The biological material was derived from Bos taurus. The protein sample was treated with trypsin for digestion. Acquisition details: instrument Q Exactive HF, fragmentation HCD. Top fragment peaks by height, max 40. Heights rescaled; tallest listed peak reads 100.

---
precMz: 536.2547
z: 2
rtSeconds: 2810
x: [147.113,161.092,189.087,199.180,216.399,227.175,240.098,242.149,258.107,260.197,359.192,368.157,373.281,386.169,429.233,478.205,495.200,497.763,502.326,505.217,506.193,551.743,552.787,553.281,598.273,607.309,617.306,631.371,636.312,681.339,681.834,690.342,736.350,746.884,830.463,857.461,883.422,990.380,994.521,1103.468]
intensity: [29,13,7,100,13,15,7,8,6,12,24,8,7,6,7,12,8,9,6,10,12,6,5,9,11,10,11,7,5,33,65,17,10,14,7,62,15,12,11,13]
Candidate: TSFETFPDK
Estimated confidence: confident, 99%
Other candidates: -
PTMs: none | Chemical formula: C49H70N10O17 | Calculated mass: 1070.4920 Da | Precursor error: +2.6 ppm | Share of listed intensity explained: 17% | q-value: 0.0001 | Protein: Glycogen phosphorylase, brain form (PYGB, Q3B7M9) | Protein positions: 325-333 | Precursor neutral mass: 1070.495 Da | Order taken from the database: T1-S2, T5-F6, P7-D8
Assigned peaks: 147.113 = y1 | 161.092 = a2 | 189.087 = b2 | 359.192 = y3 | 607.309 = y5 | 736.350 = y6 | 883.422 = y7
Probably co-isolated: LIQEQHPEEELIK [z=3] - 227.175 = b2 | 260.197 = y2 | 373.281 = y3 | 502.326 = y4 | 631.371 = y5 | 857.461 = y7 | 994.521 = y8